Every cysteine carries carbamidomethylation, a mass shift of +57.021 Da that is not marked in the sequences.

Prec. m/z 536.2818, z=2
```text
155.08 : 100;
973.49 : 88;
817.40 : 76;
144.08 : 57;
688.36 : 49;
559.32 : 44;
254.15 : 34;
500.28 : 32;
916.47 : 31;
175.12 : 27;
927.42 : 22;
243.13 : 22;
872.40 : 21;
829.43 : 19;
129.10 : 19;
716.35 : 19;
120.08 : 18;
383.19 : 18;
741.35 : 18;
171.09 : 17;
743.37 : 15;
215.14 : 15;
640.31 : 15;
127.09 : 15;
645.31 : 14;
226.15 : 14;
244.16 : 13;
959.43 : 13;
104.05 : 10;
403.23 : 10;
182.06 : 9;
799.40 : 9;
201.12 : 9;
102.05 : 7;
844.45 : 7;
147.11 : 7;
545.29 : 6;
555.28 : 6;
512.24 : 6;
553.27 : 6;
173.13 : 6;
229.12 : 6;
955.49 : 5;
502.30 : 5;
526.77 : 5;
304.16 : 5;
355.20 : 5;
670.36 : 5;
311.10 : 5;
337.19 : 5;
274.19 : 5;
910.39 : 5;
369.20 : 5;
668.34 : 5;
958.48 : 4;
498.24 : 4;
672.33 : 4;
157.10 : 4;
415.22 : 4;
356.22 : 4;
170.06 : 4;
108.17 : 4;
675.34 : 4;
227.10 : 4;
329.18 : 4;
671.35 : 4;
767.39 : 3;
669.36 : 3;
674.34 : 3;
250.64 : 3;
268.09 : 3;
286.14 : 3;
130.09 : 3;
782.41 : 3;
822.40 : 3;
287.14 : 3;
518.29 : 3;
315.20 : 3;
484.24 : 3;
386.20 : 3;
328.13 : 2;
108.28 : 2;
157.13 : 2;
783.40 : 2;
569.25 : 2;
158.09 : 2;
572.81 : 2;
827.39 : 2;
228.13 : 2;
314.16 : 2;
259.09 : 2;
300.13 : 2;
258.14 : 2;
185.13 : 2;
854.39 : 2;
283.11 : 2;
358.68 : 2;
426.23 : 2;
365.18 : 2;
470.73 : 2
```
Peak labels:
| m/z | ion |
|---|---|
| 175.12 | y1 |
| 369.20 | y3 |
| 498.24 | y4 |
| 645.31 | y5 |
| 716.35 | y6 |
| 358.68 | y6²⁺ |
| 829.43 | y7 |
| 415.22 | y7²⁺ |
| 958.48 | y8 |
| 243.13 | b2 |
| 356.22 | b3 |
| 158.09 | y1-NH3 |
| 470.73 | y8-H2O²⁺ |
| 215.14 | a2 |
| 102.05 | immonium E |
| 120.08 | immonium F |
Candidates, best first:
  LELAFEGHR (medium)
  IELAFEGHR (very low)
Measured neutral mass: 1070.549 Da
Probably mixed in: KAEPELNFETEAPK [z=3] - y1 147.11, y2 244.16, y3 315.20, b3 329.18, b4 426.23, y5 545.29, b5 555.28, y6 674.34, b7 782.41

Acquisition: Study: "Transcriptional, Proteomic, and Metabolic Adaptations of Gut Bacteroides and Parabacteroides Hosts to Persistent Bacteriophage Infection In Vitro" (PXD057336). The enzyme used for digestion was trypsin. Which instrument and fragmentation? Orbitrap Exploris 480 and HCD.